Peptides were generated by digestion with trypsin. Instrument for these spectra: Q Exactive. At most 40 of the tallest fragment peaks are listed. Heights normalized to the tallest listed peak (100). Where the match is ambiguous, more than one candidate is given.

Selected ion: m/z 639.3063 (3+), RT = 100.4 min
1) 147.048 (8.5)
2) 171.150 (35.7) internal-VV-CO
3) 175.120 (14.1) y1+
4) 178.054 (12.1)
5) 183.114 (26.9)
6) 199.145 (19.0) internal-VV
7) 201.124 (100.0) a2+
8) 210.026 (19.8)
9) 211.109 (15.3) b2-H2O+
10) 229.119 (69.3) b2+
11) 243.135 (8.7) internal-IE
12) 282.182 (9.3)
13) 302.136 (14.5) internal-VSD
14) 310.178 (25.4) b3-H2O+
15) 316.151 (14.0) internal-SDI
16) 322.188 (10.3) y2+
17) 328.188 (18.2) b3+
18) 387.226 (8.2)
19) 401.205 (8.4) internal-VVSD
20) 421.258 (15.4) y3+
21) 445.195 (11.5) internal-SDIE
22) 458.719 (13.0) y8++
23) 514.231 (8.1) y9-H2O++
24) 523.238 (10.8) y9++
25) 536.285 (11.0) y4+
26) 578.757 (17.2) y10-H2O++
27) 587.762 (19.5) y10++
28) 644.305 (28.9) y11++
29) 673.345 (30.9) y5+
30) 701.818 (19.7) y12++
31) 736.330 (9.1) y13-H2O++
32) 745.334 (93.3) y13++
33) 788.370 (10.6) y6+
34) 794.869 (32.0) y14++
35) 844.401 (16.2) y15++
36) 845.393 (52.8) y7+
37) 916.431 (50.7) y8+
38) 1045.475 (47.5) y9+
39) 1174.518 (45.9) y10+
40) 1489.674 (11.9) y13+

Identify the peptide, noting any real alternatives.
EVVVSDIEEAGDHDVFR
Assignment confidence: secure

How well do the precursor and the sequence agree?
Error in ppm: +0.6 (calculated m/z 639.3059).

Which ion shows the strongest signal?
m/z 201.124 is assigned as a2+, that is, the first 2 residues (EV), charge 1+, minus CO.

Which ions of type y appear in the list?
y1, y2, y3, y4, y5, y6, y7, y8, y9, y10, y11, y12, y13, y14 and y15.

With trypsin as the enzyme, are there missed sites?
There are none.